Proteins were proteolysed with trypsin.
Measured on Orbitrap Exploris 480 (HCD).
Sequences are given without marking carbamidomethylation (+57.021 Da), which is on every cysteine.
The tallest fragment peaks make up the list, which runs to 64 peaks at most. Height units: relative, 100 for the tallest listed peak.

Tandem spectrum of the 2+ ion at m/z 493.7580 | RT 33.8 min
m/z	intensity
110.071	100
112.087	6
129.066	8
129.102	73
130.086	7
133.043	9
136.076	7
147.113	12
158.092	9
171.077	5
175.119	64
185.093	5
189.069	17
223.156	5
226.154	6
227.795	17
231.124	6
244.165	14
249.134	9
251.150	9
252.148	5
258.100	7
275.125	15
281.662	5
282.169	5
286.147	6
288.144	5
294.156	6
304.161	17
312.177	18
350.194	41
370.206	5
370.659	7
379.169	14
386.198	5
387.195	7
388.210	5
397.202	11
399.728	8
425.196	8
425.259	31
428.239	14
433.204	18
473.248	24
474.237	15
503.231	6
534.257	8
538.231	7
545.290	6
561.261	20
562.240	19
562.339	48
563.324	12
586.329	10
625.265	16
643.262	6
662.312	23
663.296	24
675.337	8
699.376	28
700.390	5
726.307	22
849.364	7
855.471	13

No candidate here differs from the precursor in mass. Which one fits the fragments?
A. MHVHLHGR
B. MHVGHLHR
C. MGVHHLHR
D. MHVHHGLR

C fits best. Counting the matched b and y ions gives 3 for A, 8 for B, 12 for C and 3 for D.

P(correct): 0.99
Fragment annotation:
| m/z | ion |
|---|---|
| 110.071 | H immonium |
| 112.087 | R-NH3 immonium |
| 158.092 | y1-NH3 |
| 175.119 | y1 |
| 189.069 | b2 |
| 281.662 | y4++ |
| 294.156 | int(GVH) |
| 312.177 | y2 |
| 350.194 | y5++ |
| 388.210 | int(HHL) |
| 397.202 | a4 |
| 399.728 | y6++ |
| 425.196 | b4 |
| 425.259 | y3 |
| 428.239 | y7++ |
| 545.290 | y4-NH3 |
| 675.337 | b6 |
| 699.376 | y5 |
| 855.471 | y7 |